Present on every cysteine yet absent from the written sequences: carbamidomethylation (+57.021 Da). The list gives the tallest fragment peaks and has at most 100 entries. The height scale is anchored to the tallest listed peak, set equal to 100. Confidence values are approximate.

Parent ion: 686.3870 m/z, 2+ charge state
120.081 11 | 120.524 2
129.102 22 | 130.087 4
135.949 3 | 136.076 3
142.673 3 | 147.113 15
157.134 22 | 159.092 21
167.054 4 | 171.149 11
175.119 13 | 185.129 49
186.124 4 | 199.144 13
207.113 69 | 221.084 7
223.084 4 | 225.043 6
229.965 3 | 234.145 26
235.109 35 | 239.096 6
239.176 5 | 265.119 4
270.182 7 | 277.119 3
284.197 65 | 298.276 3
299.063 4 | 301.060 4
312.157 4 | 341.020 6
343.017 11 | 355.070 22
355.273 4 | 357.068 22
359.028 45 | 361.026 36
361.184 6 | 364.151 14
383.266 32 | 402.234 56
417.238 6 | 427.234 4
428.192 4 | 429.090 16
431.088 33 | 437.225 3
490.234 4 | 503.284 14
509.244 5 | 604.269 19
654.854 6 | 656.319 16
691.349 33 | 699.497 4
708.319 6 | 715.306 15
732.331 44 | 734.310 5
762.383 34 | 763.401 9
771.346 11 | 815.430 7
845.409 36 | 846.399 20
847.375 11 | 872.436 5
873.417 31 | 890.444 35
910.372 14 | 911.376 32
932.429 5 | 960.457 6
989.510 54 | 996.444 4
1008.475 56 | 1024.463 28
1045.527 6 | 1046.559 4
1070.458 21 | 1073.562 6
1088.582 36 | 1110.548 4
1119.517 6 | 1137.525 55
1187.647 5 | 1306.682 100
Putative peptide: AIVVVQAGMTPSAK
How sure: very strong, 98%
Molecular formula: C60H106N16O18S
Theoretical neutral mass: 1370.7592 Da
Matched intensity: 32%
Backbone bonds with an ion: 9 of 13
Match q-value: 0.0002
Neutral mass: 1370.759 Da
Fragment matches:
y1-H2O	129.102
y1-NH3	130.087
y1	147.113
a2	157.134
b2	185.129
b3	284.197
a4	355.273
b4	383.266
y4	402.234
y5	503.284
y7	691.349
y8	762.383
y9-H2O	872.436
y9-NH3	873.417
y9	890.444
y10	989.510
y11	1088.582
y12	1187.647

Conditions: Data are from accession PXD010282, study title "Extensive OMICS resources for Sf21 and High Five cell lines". Species listed for the study: Spodoptera frugiperda and Trichoplusia ni. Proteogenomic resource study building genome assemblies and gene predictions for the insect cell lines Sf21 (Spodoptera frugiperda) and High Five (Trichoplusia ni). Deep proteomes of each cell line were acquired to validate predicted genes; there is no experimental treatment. enzyme=trypsin. Fragments with a clear isotope pattern were recalculated as singly charged ions.